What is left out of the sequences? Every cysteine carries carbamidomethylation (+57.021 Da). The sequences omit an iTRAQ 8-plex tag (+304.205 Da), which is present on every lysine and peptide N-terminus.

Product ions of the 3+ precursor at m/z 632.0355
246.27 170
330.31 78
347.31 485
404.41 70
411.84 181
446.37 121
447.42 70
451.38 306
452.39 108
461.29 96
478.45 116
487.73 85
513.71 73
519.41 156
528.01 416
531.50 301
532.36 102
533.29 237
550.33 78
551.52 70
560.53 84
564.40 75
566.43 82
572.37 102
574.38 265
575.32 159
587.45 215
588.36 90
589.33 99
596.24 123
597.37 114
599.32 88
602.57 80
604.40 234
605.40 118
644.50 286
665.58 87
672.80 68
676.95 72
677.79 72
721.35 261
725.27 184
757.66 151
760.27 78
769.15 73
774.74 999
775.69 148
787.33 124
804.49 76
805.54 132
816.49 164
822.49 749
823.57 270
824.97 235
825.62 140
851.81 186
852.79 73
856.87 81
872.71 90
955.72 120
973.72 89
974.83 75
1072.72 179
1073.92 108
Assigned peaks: 774.74 = b(11)²⁺ | 822.49 = y(7) | 347.31 = y(3) | 528.01 = b(7)-H2O²⁺ | 531.50 = b(2) | 644.50 = b(3) | 823.57 = y(7) M+1 | 574.38 = y(5) | 721.35 = y(6) | 824.97 = b(12)²⁺ | 587.45 = b(8)²⁺ | 851.81 = b(13)-H2O²⁺ | 725.27 = b(10)²⁺ | 411.84 = y(7)²⁺ | 1072.72 = b(7) | 246.27 = y(2) | 757.66 = b(4) | 446.37 = y(4) | 955.72 = b(6)-H2O | 532.36 = b(2) M+1 | 461.29 = y(8)²⁺ | 872.71 = b(5) | 973.72 = b(6) | 560.53 = y(10)-H2O²⁺ | 330.31 = y(3)-NH3 | 804.49 = y(7)-H2O
Likeliest peptide: LLLLDTVTM[+15.9949]QVTAR [confident, 99%]
Mods: oxidation on M9
Molecular formula: C76[13C]7H148N21[15N]O25S
Monoisotopic mass: 1893.0912 Da
Precursor error: -3.4 ppm
Share of listed intensity explained: 60%
Bonds covered: 11 of 13
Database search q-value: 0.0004
Neutral mass: 1893.085 Da

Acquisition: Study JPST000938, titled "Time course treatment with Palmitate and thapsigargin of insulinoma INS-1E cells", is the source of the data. The sample comes from Rattus rattus. Recorded for this sample: material: INS-1E insulinoma cells; strain: INS-1E. The peptides result from digestion with trypsin. The instrument was LTQ Orbitrap Velos, and the fragmentation method was CID. Fragment masses are of low resolution, good to about 0.5 m/z.